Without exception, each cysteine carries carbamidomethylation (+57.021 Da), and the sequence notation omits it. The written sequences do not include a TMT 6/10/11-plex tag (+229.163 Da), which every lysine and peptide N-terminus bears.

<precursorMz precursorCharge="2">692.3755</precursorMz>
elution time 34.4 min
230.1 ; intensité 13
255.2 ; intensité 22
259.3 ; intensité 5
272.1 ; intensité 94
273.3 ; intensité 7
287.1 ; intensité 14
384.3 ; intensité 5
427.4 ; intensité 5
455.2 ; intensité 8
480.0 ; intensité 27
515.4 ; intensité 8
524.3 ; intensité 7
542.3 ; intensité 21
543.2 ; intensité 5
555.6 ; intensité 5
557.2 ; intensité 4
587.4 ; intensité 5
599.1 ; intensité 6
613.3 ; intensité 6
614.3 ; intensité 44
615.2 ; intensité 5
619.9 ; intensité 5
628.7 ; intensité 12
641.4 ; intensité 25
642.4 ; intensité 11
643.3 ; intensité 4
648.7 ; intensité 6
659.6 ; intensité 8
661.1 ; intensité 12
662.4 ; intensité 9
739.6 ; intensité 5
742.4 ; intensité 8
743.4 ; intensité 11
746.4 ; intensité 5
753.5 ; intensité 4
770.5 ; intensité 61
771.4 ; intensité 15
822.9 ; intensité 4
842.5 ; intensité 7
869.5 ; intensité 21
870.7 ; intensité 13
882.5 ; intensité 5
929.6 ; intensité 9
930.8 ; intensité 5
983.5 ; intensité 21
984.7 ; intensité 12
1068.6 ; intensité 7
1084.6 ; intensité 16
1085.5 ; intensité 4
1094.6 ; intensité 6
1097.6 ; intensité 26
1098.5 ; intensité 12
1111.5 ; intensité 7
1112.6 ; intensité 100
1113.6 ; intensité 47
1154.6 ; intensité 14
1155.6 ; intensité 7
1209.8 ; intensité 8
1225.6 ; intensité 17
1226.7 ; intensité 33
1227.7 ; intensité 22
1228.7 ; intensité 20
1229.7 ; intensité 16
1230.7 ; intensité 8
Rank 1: GPASVEVNEPR
Confidence: 99%
Modified residues: only the fixed ones; Chemical formula: C56[13C]4H99N16[15N]O20; Calculated mass: 1382.7357 Da; Explained intensity: 69%; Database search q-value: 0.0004; Taxon: Pelagomonas calceolata; Observed mass: 1382.736 Da
Fragment ions: 272.1 [y2 +PR]; 515.4 [y4 +NE]; 614.3 [y5 +V]; 743.4 [y6 +E]; 842.5 [y7 +V]; 929.6 [y8 +S]; 1097.6 [y10 +PA]; 287.1 [b1 +G]; 384.3 [b2 +P]; 455.2 [b3 +A]; 542.3 [b4 +S]; 641.4 [b5 +V]; 770.5 [b6 +E]; 869.5 [b7 +V]; 983.5 [b8 +N]; 1112.6 [b9 +E]; 1209.8 [b10 +P]; 255.2 [y2-17]; 524.3 [b4-18]; 1094.6 [b9-18]; 259.3 [a1]; 427.4 [a3]; 613.3 [a5]; 742.4 [a6]; 1084.6 [a9]; 543.2 [b4 13C]; 615.2 [y5 13C]; 642.4 [b5 13C]; 771.4 [b6 13C]; 870.7 [b7 13C]; 984.7 [b8 13C]; 1098.5 [y10 13C]; 1113.6 [b9 13C]

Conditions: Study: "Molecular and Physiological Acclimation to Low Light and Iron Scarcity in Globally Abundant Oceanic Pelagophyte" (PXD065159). In terms of species, the sample is from Pelagomonas calceolata. Sample conditions: strain: CCMP1756; material: cells; medium: Aquil synthetic seawater; mixed conditions: iron replete, deplete and resupply at high and low light, day and night, plus pooled reference; fraction: 9. Digested with trypsin. The spectra come from LTQ Orbitrap Velos, and fragmentation was by CID. Fragment masses are of low resolution, good to about 0.5 m/z.